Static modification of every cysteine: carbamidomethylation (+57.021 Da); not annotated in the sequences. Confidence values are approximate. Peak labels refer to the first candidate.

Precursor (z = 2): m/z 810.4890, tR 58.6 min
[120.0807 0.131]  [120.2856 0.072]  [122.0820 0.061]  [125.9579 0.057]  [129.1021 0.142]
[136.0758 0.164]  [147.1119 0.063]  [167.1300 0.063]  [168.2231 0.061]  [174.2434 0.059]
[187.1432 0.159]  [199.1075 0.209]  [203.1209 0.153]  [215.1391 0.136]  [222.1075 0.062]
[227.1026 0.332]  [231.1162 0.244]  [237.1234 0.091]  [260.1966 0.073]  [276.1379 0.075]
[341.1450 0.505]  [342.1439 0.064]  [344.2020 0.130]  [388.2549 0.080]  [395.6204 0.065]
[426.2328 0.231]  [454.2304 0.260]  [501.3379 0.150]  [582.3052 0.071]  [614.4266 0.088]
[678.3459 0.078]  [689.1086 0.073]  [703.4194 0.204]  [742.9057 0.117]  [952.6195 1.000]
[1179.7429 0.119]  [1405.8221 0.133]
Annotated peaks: 147.1119 (y1+ +K), 260.1966 (y2+ +L), 388.2549 (y3+ +Q), 501.3379 (y4+ +L), 614.4266 (y5+ +L), 952.6195 (y8+ +PQI), 1179.7429 (y10+ +NL), 1405.8221 (y12+ +PE), 703.4194 (y12++), 215.1391 (b2+ +IT), 129.1021 (y1-H2O+), 187.1432 (a2+), 341.1450 (internal PEN), 454.2304 (internal PENL)
Best match: ITPENLPQILLQLK (prob. 0.99)
Elemental formula: C75H130N18O21 | Theoretical neutral mass: 1618.9658 Da | Precursor mass error: -1.4 ppm | Intensity explained: 54% | Bond coverage: 8 of 13 | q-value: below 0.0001 | Organism: Homo sapiens | Residues whose order the peaks leave open: I1-T2, P3-E4, N5-L6, P7-I9

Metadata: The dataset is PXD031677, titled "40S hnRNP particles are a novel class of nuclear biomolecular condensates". Organism: Homo sapiens. The proteins were cleaved with trypsin.